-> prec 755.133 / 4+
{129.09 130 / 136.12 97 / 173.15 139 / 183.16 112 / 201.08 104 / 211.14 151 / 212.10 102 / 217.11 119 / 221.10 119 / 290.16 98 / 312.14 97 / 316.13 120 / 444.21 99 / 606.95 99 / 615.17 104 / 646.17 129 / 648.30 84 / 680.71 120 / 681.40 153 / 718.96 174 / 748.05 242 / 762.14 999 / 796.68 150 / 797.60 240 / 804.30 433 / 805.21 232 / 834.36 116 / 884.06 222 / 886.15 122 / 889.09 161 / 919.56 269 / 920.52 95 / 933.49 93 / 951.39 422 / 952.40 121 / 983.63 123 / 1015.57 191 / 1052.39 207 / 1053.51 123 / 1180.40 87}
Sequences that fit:
1. KDLQGMEGEKLPPVPFAQTFGTNLEDR - fairly high, 90%
Modifications: none
Elemental formula: C133H209N35O43S
Intensity explained: 54%
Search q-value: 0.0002
Protein match: Microtubule-associated protein 2 (Map2, P20357)
Position in protein: 209-235
Species: Mus musculus
Identified fragments:
290.16  y2+
615.17  b11++
646.17  y5+
762.14  b14++
804.30  y7+
805.21  y7+ isotope
884.06  b16++
919.56  b17++
951.39  y8+
952.40  y8+ isotope
983.63  b18++
1015.57  y18++
1052.39  y9+
1053.51  y9+ isotope
1180.40  y10+

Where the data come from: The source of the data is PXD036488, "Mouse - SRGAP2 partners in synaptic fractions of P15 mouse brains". The sample was taken from Mus musculus. The protease here was trypsin. Setup: Orbitrap Fusion, HCD. Fragments were measured at unit resolution, so match them within 0.5 m/z.